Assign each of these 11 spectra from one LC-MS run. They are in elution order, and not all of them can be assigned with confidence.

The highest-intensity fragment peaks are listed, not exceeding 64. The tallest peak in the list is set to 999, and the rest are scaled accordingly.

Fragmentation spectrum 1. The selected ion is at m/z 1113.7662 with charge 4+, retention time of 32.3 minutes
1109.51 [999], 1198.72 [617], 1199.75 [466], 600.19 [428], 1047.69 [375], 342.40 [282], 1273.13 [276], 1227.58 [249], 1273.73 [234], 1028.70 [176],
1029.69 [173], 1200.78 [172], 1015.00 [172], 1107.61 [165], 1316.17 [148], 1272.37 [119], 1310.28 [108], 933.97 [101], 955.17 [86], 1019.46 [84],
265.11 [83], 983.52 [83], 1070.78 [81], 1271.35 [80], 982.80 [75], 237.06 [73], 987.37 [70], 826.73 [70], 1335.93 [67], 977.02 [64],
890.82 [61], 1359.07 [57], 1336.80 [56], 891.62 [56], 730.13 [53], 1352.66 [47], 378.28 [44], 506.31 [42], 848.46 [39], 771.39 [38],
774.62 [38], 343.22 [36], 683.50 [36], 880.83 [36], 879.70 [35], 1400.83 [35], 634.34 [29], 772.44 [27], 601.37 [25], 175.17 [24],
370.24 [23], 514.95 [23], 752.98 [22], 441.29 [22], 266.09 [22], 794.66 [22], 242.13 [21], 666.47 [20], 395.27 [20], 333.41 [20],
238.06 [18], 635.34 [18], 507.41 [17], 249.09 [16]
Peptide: TYLQQHEETPASHEKEGYHQLNAGIEGCCSGIQEPPRASR picked at isotope +1, 30%; or TYLQQHEETPASHEKEGYHQLNAGIEGCCSGIQ[+0.9840]EPPRASR, 30%; or TYLQQHEETPASHEKEGYHQ[+0.9840]LNAGIEGCCSGIQEPPRASR, 10%; or TYLQQHEETPASHEKEGYHQLN[+0.9840]AGIEGCCSGIQEPPRASR, 5%; or none of these, 25%
Labelled peaks under the best match: 175.17 is y1, 683.50 is y6, 342.40 is y6 2+, 1272.37 is y24 2+, 1400.83 is y26 2+, 1273.73 is y35 3+, 265.11 is b2, 378.28 is b3, 506.31 is b4, 634.34 is b5, 771.39 is b6, 1227.58 is b10, 983.52 is b17 2+, 666.47 is y6-NH3, 237.06 is a2, 955.17 is b16 2+ or b25 3+, 1310.28 is y36-H2O 3+ or y36-NH3 3+, 507.41 is b4 isotope

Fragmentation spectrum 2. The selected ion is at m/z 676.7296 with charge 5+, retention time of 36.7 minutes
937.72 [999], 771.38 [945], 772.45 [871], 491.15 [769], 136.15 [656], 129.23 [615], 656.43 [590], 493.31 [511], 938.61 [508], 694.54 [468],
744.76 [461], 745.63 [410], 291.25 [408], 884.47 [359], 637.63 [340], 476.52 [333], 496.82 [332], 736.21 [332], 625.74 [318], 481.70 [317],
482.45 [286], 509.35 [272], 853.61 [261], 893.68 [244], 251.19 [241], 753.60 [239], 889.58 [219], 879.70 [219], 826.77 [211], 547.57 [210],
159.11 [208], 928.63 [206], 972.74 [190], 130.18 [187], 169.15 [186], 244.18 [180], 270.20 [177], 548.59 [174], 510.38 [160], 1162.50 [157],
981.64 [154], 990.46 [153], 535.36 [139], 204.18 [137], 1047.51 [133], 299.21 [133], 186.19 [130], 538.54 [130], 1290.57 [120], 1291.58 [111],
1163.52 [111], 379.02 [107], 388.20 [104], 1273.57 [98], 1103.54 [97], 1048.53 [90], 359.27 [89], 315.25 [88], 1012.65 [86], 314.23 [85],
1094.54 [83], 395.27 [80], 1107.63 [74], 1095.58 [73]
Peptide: QGLLDKHGKPTDNTPATWKQDYIDYSDSGK picked at isotope +1, 70%; or QGLLDKHGKPTDNTPATWKQ[+0.9840]DYIDYSDSGK, 10%; or QGLLDKHGKPTDN[+0.9840]TPATWKQDYIDYSDSGK, 5%; or none of these, 15%
Protein match: H/ACA ribonucleoprotein complex subunit DKC1 (Dkc1, Q9ESX5)
Labelled peaks under the best match: 204.18 is y2, 291.25 is y3, 493.31 is y5, 656.43 is y6, 771.38 is y7, 884.47 is y8, 1047.51 is y9, 1162.50 is y10, 1290.57 is y11, 853.61 is y14 2+, 937.72 is y16 2+, 625.74 is y16 3+, 186.19 is b2, 299.21 is b3, 753.60 is b14 2+, 535.36 is b15 3+, 129.23 is y1-H2O, 388.20 is y4-H2O, 1273.57 is y11-NH3, 928.63 is y16-H2O 2+, 169.15 is b2-NH3, 395.27 is b4-NH3, 509.35 is b5-H2O, 136.15 is imm Y, 159.11 is imm W, 1048.53 is y9 isotope, 1163.52 is y10 isotope, 1291.58 is y11 isotope

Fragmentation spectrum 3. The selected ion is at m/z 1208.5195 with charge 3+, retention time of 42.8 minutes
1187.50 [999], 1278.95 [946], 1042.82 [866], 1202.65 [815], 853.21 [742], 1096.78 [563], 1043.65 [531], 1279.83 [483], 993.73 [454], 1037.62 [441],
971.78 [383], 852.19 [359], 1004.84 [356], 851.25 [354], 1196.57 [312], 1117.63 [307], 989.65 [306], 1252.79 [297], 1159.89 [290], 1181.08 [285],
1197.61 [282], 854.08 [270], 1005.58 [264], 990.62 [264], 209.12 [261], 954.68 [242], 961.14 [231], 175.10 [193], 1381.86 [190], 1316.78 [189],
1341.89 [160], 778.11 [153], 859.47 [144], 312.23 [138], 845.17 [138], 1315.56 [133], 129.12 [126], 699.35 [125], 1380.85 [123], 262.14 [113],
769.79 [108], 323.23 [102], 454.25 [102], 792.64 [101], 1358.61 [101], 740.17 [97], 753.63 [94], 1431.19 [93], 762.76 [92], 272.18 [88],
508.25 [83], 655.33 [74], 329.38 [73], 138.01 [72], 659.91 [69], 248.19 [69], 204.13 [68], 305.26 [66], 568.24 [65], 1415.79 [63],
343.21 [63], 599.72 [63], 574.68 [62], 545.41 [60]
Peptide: HANMNMNEDGESTPSSPSEEHTATDNIAFM[+15.9949]ITK picked at isotope +1, 85%; or none of these, 15%
Mods: oxidation on M30
Theoretical neutral mass: 3621.5294 Da
Stretches of unproven order: H1-A2, N7-T13, P14-S15, P17-E20, H21-A28, M30-I31, T32-K33
Labelled peaks: 248.19 is y2, 508.25 is y4, 655.33 is y5, 740.17 is y13 2+, 961.14 is y17 2+, 1004.84 is y18 2+, 1096.78 is y20 2+, 209.12 is b2, 323.23 is b3, 454.25 is b4, 568.24 is b5, 699.35 is b6, 852.19 is b16 2+, 129.12 is y1-H2O, 343.21 is y3-H2O, 305.26 is b3-H2O

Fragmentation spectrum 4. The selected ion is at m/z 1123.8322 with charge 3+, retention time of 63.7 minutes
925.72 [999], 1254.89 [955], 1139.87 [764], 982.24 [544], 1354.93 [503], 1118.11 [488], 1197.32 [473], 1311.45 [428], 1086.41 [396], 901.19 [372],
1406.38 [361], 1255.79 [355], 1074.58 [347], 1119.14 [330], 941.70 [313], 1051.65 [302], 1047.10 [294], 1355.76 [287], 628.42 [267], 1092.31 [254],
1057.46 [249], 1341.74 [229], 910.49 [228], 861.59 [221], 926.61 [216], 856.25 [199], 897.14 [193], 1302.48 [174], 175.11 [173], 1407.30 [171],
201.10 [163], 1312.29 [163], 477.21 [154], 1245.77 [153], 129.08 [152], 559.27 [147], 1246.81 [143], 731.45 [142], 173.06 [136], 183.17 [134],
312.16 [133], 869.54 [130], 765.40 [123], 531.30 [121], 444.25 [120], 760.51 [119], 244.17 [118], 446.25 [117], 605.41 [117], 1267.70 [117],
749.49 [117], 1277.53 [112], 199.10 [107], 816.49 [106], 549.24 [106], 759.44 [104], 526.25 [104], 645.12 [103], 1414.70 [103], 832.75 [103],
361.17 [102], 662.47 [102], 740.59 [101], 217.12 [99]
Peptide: LSENN[+0.9840]CSLDDWEIGAGHLSSSAFNSEKNESK, 80%; or LSEN[+0.9840]NCSLDDWEIGAGHLSSSAFNSEKNESK, 15%
Positional isomers that this scan does not fully resolve.
Protein match: LIM domain and actin-binding protein 1 (Lima1, Q9ERG0)
Labelled peaks under the best match: 477.21 is y4, 605.41 is y5, 1414.70 is y13, 832.75 is y15 2+, 861.59 is y16 2+, 897.14 is y17 2+, 925.72 is y18 2+, 982.24 is y19 2+, 1139.87 is y21 2+, 1197.32 is y22 2+, 1254.89 is y23 2+, 1311.45 is y24 2+, 1354.93 is y25 2+, 1406.38 is y26 2+, 1086.41 is y30 3+, 201.10 is b2, 444.25 is b4, 559.27 is b5, 1092.31 is b10, 129.08 is y1-H2O, 217.12 is y2-NH3, 1245.77 is y23-H2O 2+, 183.17 is b2-H2O, 312.16 is b3-H2O, 645.12 is b6-NH3, 173.06 is a2, 531.30 is a5, 1118.11 is precursor-H2O 3+

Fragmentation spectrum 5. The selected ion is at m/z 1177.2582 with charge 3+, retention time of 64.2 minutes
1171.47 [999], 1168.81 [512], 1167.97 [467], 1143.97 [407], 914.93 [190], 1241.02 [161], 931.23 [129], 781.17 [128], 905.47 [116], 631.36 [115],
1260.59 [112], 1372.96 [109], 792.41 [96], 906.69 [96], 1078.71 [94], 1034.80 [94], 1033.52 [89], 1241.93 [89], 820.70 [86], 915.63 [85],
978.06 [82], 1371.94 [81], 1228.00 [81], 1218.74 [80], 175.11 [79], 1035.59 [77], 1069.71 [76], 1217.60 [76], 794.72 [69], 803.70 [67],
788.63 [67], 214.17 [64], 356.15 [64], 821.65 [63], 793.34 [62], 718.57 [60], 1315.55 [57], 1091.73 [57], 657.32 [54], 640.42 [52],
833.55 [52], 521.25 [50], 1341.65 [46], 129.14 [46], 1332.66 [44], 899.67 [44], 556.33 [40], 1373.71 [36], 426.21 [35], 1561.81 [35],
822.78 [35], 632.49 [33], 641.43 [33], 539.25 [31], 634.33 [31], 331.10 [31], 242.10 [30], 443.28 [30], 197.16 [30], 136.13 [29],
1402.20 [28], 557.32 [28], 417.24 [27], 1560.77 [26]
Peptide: QILELEERHSAEVAGYQDSIGQLESDLRNTK picked at isotope +1, 85%; or none of these, 15%
Mods: none
Theoretical neutral mass: 3527.7492 Da
Protein match: Alpha-internexin (Ina, P46660)
Stretches of unproven order: Q1-I2, L3-E6, E7-E12, V13-A14, G15-D18, G21-Q22, L23-E24, S25-D26, L27-K31
Labelled peaks: 631.36 is y5, 833.55 is y7, 417.24 is y7 2+, 1260.59 is y11, 1402.20 is y25 2+, 242.10 is b2, 718.57 is b12 2+, 803.70 is b14 2+, 1034.80 is b18 2+, 1078.71 is b19 2+, 1228.00 is b22 2+, 129.14 is y1-H2O, 1217.60 is b10-H2O, 1069.71 is b19-H2O 2+, 214.17 is a2, 1218.74 is b22-H2O 2+ or b10-NH3, 136.13 is imm Y, 632.49 is y5 isotope

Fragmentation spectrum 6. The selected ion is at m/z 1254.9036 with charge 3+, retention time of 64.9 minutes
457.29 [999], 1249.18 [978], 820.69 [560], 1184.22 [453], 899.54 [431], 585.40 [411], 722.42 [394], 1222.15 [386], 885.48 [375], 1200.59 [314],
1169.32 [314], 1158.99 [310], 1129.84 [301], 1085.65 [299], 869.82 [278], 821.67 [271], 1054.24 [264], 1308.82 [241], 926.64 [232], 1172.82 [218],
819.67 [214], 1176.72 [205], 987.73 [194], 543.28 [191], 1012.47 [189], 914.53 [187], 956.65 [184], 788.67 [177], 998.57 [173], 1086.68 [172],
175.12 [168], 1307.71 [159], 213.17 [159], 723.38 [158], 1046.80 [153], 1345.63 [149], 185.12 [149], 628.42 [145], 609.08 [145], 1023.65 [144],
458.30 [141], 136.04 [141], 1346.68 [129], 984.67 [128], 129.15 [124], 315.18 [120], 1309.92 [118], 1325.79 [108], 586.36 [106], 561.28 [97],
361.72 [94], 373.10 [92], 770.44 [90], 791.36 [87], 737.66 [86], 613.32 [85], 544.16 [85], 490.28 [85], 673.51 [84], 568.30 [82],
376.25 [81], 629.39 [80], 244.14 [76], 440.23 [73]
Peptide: VLYNANKNDDYDNEEILTYEEMSLYHQPANR picked at isotope +1, 50%; or VLYNANKNDDYDN[+0.9840]EEILTYEEMSLYHQPANR, 20%; or VLYNANKN[+0.9840]DDYDNEEILTYEEMSLYHQPANR, 10%; or VLYNAN[+0.9840]KNDDYDNEEILTYEEMSLYHQPANR, 5%; or none of these, 15%
Protein match: Protein PALS1 (Pals1, Q9JLB2)
Labelled peaks under the best match: 175.12 is y1, 457.29 is y4, 585.40 is y5, 722.42 is y6, 361.72 is y6 2+, 885.48 is y7, 998.57 is y8, 1085.65 is y9, 609.08 is y10 2+, 1345.63 is y11, 673.51 is y11 2+, 819.67 is y13 2+, 926.64 is y15 2+, 1169.32 is y19 2+, 1129.84 is y28 3+, 1184.22 is y29 3+, 213.17 is b2, 376.25 is b3, 490.28 is b4, 561.28 is b5, 770.44 is b13 2+, 1012.47 is b17 2+, 1158.99 is b29 3+, 440.23 is y4-NH3, 568.30 is y5-NH3, 185.12 is a2, 543.28 is y9 2+ or b5-H2O, 899.54 is b15 2+ or b8-H2O, 136.04 is imm Y, 458.30 is y4 isotope, 586.36 is y5 isotope, 723.38 is y6 isotope, 1086.68 is y9 isotope, 1346.68 is y11 isotope

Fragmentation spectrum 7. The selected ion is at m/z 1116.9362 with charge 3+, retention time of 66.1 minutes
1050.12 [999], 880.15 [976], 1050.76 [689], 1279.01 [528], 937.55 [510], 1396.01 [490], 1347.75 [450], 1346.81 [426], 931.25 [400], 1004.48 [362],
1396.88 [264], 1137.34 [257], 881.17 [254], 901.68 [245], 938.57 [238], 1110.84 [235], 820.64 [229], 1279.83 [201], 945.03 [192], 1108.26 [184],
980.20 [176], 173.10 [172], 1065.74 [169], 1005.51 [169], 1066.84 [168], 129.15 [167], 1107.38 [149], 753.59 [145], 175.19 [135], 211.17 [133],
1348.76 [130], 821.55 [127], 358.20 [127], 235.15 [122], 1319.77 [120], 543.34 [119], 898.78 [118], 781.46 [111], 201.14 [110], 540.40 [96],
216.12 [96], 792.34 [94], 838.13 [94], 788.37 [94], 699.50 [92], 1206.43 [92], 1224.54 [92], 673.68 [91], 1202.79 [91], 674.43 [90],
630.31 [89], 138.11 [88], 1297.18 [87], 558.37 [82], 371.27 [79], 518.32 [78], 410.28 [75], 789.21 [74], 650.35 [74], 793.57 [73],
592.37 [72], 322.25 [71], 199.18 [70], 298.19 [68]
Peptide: TVPLFPHPSVPSLSPTESKPALQPSPPTSPVR picked at isotope +1, 80%; or none of these, 20%
Labelled peaks: 175.19 is y1, 371.27 is y3, 753.59 is y7, 937.55 is y9, 1065.74 is y10, 1346.81 is y13, 781.46 is y15 2+, 945.03 is y18 2+, 1137.34 is y22 2+, 1279.01 is y25 2+, 898.78 is y26 3+, 1396.01 is y27 2+, 931.25 is y27 3+, 201.14 is b2, 298.19 is b3, 558.37 is b5, 792.34 is b7, 1206.43 is b23 2+, 540.40 is b5-H2O, 173.10 is a2, 820.64 is b16-H2O 2+ or y24 3+, 1050.12 is b20 2+ or y30 3+, 1110.84 is precursor-H2O 3+, 938.57 is y9 isotope

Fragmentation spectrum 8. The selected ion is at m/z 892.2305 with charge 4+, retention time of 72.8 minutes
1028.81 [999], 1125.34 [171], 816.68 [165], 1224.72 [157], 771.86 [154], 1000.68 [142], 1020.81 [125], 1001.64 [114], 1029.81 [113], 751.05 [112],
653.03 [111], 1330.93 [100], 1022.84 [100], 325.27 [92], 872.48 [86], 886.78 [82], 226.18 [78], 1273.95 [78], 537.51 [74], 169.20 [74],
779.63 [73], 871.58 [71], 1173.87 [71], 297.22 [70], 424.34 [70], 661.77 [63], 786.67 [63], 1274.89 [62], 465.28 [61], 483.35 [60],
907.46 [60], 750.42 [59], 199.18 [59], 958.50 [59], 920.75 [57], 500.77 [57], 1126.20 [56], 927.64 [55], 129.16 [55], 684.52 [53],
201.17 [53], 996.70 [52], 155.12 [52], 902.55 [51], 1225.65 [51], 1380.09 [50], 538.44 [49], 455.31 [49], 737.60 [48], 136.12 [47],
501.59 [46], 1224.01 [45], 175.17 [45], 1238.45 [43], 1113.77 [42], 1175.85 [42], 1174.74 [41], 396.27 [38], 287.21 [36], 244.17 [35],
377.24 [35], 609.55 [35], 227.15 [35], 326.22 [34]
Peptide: ASAGPVPGAVVIAEGLHPSLPSPTGNSTPLGTSKEIR picked at isotope +1, 40%; or ASAGPVPGAVVIAEGLHPSLPSPTGN[+0.9840]STPLGTSKEIR, 30%; or none of these, 30%
The extra dalton could be deamidation or an isotope peak.
Labelled peaks under the best match: 175.17 is y1, 1000.68 is y9, 500.77 is y9 2+, 871.58 is y17 2+, 1173.87 is y23 2+, 287.21 is b4, 483.35 is b6, 465.28 is b6-H2O, 1001.64 is y9 isotope

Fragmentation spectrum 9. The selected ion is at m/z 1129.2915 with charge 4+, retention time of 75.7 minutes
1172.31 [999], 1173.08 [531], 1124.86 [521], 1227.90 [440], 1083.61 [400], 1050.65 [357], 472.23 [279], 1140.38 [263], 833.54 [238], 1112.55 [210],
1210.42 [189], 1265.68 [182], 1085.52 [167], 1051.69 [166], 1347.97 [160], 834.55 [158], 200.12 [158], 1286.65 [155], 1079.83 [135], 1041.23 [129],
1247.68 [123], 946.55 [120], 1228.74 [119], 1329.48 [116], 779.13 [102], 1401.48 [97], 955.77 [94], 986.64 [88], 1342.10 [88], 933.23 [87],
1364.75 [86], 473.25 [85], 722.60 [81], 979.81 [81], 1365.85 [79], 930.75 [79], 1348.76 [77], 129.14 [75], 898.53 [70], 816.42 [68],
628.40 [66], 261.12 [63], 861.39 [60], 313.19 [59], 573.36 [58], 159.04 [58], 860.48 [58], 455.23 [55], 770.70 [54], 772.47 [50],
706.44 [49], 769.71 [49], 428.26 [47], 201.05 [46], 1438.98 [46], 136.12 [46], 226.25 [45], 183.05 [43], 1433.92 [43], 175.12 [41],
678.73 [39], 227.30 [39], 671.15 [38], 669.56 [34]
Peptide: AQLDTKTDSTGTHSLYTTYKDYEIMFHVSTMLPYTPNNK picked at isotope +2, 90%
Mods: none
Theoretical neutral mass: 4511.1301 Da
Protein match: Signal-induced proliferation-associated 1-like protein 1 (Sipa1l1, Q8C0T5)
Stretches of unproven order: A1-Q2, T5-S14, T17-M25, F26-H27, T30-M31, P33-Y34, P36-N37, N38-K39
Labelled peaks: 261.12 is y2, 472.23 is y4, 573.36 is y5, 833.54 is y7, 946.55 is y8, 1265.68 is y11, 1364.75 is y12, 200.12 is b2, 313.19 is b3, 428.26 is b4, 722.60 is b14 2+, 779.13 is b15 2+, 860.48 is b16 2+, 955.77 is b25 3+, 1050.65 is b27 3+, 1083.61 is b28 3+, 1112.55 is b29 3+, 1347.97 is b35 3+, 129.14 is y1-H2O, 455.23 is y4-NH3, 816.42 is y7-NH3, 1247.68 is y11-H2O, 183.05 is b2-NH3, 136.12 is imm Y, 473.25 is y4 isotope, 834.55 is y7 isotope, 1365.85 is y12 isotope

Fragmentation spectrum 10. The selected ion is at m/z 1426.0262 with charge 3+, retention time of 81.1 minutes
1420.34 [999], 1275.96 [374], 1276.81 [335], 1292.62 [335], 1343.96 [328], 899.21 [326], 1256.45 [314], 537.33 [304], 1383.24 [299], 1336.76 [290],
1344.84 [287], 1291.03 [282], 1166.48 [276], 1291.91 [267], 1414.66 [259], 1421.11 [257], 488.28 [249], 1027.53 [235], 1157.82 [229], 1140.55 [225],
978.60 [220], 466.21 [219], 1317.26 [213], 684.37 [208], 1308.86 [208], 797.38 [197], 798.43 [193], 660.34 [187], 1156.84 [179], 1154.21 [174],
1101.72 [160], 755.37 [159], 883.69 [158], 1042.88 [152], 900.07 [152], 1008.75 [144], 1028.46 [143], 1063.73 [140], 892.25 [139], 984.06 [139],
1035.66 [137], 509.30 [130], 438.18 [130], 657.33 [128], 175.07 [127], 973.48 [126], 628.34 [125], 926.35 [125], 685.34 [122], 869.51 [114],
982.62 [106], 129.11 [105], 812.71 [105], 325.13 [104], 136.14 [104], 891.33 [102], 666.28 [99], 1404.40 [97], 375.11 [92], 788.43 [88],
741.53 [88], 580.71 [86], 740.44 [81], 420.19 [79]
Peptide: EGAAHAFAQYNLDQFTPVKIEGYEDQVLITEHGDLGNGK picked at isotope +1, 80%; or none of these, 20%
Labelled peaks: 375.11 is y4, 488.28 is y5, 660.34 is y7, 797.38 is y8, 926.35 is y9, 1027.53 is y10, 1140.55 is y11, 1256.45 is y23 2+, 466.21 is b5, 537.33 is b6, 684.37 is b7, 755.37 is b8, 580.71 is b11 2+, 1101.72 is b20 2+, 1275.96 is b23 2+, 129.11 is y1-H2O, 666.28 is b7-H2O, 438.18 is a5, 509.30 is a6, 136.14 is imm Y, 685.34 is b7 isotope

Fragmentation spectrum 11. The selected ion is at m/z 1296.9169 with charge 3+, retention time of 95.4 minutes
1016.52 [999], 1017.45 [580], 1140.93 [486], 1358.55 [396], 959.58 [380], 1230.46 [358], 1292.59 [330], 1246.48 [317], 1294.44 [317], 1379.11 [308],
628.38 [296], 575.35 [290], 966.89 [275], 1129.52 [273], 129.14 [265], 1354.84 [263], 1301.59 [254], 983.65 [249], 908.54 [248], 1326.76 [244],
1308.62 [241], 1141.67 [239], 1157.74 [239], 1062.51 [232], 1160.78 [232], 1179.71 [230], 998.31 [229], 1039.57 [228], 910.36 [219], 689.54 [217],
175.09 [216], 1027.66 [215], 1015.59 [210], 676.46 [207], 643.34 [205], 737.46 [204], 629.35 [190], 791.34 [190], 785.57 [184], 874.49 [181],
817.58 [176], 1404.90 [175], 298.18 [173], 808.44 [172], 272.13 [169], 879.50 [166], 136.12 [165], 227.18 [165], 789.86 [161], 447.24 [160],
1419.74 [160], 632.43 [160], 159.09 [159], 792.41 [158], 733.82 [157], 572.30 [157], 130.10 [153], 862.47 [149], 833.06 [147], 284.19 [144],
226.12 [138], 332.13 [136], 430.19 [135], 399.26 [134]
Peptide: FRFQTIDGDWENSVSWTEDESGATIGPWTGAANDK picked at isotope +1, 65%; or FRFQTIDGDWEN[+0.9840]SVSWTEDESGATIGPWTGAANDK, 15%; or none of these, 20%
Labelled peaks under the best match: 447.24 is y4, 575.35 is y6, 676.46 is y7, 862.47 is y8, 959.58 is y9, 1016.52 is y10, 1129.52 is y11, 1230.46 is y12, 1301.59 is y13, 1358.55 is y14, 910.36 is y18 2+, 1404.90 is y26 2+, 226.12 is b3 2+, 908.54 is b7, 1157.74 is b19 2+, 1294.44 is b22 2+, 129.14 is y1-H2O, 430.19 is y4-NH3, 1062.51 is b9-H2O, 159.09 is imm W, 1017.45 is y10 isotope

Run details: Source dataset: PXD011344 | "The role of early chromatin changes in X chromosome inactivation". The material is from Mus musculus. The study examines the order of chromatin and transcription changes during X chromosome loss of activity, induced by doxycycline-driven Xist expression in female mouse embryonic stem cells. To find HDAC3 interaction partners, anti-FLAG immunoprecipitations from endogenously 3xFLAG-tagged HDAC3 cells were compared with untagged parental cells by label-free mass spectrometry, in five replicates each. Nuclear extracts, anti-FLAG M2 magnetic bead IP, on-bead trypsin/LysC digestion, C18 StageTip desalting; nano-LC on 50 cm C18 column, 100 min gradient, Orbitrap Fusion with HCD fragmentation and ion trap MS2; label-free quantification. Recorded for this sample: strain: TX1072 female embryonic stem cell line or derived clone; material: embryonic stem cell nuclear extract; extract: anti-FLAG immunoprecipitation, on-bead digest. Protease: trypsin. The measurements used Orbitrap Fusion as the mass spectrometer and HCD for fragmentation. The fragment scans are low resolution (about ±0.5 m/z).